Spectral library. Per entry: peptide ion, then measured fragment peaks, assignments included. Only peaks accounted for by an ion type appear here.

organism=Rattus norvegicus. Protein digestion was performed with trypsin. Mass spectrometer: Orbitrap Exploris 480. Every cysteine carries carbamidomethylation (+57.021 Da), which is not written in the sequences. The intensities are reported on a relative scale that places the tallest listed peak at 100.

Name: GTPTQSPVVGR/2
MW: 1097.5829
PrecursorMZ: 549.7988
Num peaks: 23
131.081 23 a2
159.076 44 b2
171.113 43 TP-CO internal
175.119 32 y1
199.108 39 TP internal
230.114 7 TQ internal
232.141 16 y2
238.119 7 b3-H2O
264.170 8 y5++
309.156 21 PTQ-H2O internal
327.167 11 PTQ internal
331.209 8 y3
362.710 7 y7-H2O++
414.200 13 PTQS internal
430.279 6 y4
461.760 8 y9-H2O++
470.764 65 y9++
527.330 86 y5
540.795 14 prec-H2O++
614.361 100 y6
742.420 82 y7
843.468 74 y8
940.520 42 y9
Match probability: 0.99